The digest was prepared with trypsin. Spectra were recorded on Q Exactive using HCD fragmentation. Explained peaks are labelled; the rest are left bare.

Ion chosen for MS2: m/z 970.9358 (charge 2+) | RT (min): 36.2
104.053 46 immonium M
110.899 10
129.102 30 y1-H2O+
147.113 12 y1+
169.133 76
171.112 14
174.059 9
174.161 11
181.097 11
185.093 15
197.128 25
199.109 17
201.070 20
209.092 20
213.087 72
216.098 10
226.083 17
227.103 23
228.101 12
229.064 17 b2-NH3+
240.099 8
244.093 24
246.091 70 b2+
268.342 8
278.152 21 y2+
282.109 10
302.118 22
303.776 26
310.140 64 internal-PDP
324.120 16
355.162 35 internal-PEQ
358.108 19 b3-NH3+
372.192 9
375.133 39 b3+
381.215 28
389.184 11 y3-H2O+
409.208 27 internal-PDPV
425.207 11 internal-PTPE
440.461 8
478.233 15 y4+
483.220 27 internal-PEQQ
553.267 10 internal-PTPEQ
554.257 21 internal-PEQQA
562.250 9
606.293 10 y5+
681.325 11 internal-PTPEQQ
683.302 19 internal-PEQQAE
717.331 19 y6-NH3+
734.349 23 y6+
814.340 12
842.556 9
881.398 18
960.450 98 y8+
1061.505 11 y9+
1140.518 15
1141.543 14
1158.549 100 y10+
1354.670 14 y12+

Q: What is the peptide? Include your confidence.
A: MNEPDPVPTPEQQAEMK 99%

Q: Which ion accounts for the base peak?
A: The peak at m/z 1158.549 belongs to y10+, i.e. the last 10 residues (PTPEQQAEMK), charge 1+.

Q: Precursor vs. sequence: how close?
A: The calculated m/z is 970.9401, so the error is -4.4 ppm.

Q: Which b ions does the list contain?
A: b2 and b3.